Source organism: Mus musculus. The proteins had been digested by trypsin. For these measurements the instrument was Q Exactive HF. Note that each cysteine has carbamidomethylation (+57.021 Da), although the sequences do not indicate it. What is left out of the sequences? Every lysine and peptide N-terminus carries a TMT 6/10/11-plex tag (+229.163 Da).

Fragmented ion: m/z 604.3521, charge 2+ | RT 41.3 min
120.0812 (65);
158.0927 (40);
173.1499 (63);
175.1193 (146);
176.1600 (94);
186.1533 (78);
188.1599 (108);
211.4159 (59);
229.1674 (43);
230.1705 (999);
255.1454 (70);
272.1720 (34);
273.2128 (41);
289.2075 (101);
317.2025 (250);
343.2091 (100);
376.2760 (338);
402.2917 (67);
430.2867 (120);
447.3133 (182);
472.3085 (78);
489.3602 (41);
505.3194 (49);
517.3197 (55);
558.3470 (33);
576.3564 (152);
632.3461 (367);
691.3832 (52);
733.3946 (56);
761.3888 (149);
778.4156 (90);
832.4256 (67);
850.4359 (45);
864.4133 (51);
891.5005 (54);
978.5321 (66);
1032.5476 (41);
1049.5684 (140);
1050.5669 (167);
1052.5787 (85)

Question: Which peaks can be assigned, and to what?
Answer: y1 (376.28) | y2 (447.31) | y3 (576.36) | y4 (691.38) | y5 (778.42) | y6 (891.50) | b1 (317.20) | b2 (430.29) | b3 (517.32) | b4 (632.35) | b5 (761.39) | b6 (832.43) | y3-H2O (558.35) | a1 (289.21) | a2 (402.29) | a5 (733.39) | whole tag (230.17)

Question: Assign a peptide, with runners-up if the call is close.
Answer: {"SLSDEAK": 0.99}

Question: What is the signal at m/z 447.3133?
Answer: The peak at m/z 447.3133 comes from y2, that is, the last 2 residues (AK), charge 1+.

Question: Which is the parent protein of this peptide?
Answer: Methylmalonyl-CoA epimerase, mitochondrial (Mcee, Q9D1I5), residues 146 to 152.